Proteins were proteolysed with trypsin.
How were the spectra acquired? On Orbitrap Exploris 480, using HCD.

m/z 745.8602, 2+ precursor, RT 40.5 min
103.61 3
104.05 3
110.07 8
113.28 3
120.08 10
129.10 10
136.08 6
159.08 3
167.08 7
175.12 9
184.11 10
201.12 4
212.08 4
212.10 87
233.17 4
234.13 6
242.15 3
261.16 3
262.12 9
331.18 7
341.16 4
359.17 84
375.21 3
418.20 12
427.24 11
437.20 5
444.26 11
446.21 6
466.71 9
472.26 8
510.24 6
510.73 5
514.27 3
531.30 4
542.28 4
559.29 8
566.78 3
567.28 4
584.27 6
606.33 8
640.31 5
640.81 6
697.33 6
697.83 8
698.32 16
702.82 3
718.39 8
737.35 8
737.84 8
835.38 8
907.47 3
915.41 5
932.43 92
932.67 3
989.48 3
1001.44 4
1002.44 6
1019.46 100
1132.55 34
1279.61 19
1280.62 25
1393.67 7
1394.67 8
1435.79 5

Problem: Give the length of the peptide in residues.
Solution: Peptide length = 12 residues.

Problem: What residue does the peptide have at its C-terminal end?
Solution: R = arginine.

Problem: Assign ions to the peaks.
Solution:
mz,ion
175.12,y1
437.20,y3
584.27,y4
698.32,y5
835.38,y6
418.20,y6^2+
932.43,y7
466.71,y7^2+
1019.46,y8
510.24,y8^2+
1132.55,y9
566.78,y9^2+
1279.61,y10
640.31,y10^2+
1393.67,y11
697.33,y11^2+
212.10,b2
359.17,b3
472.26,b4
559.29,b5
915.41,y7-NH3
1001.44,y8-H2O
1002.44,y8-NH3
184.11,a2
331.18,a3
444.26,a4
531.30,a5
737.35,p-NH3^2+
201.12,IS internal
233.17,FI-CO internal
234.13,NF-CO internal
261.16,FI internal
262.12,NF internal
375.21,NFI internal
104.05,immonium M
110.07,immonium H
120.08,immonium F
567.28,y9^2+ iso1
640.81,y10^2+ iso1
697.83,y11^2+ iso1
1280.62,y10 iso1
1394.67,y11 iso1

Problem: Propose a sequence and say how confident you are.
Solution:
1) PNFISPHNFMMR, probability 99%

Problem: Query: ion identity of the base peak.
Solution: mz=1019.46; ion=y8; description=the last 8 residues (SPHNFMMR), charge 1+

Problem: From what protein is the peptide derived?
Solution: Adenylyl-sulfate reductase subunit alpha (aprA, A0A4P6HRV0, Solidesulfovibrio carbinolicus), residues 532 to 543.